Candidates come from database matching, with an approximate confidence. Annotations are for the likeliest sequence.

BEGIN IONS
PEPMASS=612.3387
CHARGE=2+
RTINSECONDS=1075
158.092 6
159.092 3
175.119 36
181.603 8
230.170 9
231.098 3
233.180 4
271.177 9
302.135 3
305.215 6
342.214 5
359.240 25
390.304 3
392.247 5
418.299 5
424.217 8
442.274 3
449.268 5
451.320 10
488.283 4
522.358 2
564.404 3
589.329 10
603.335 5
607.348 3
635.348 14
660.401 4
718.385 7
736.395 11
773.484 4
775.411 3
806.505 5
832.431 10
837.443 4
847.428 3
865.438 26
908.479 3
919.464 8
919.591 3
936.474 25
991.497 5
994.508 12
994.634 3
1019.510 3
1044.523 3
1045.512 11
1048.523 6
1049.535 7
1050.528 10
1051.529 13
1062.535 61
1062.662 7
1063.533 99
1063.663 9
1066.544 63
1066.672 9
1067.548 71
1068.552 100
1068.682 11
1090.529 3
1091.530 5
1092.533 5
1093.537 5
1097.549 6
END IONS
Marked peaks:
  175.119 y1
  359.240 y3
  488.283 y4
  589.329 y5
  775.411 y6
  832.431 y7
  392.247 b1
  449.268 b2
  635.348 b3
  736.395 b4
  865.438 b5
  936.474 b6
  158.092 y1-NH3
  271.177 y2-NH3
  342.214 y3-NH3
  718.385 b4-H2O
  847.428 b5-H2O
  607.348 a3
  837.443 a5
  908.479 a6
  603.335 parent-H2O^2
  302.135 TEA internal
  159.092 imm. W
  305.215 tag ion
Possible peptides:
* [TMTpro]-SGWTEALR (very strong)
Modified residues: a TMTpro tag on the N-terminus
Explained intensity: 28%
Cleavages seen: 7 of 7
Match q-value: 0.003
Protein's organism: Mus musculus
Order taken from the database: none

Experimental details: Organism(s): Mus musculus. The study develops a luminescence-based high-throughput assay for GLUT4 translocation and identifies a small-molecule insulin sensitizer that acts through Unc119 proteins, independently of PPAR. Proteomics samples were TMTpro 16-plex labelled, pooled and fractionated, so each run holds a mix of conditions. Sample conditions: multiplex: pooled TMTpro-16plex channels of mixed experimental conditions. The enzyme used for digestion was trypsin. These are HCD spectra acquired on Orbitrap Eclipse.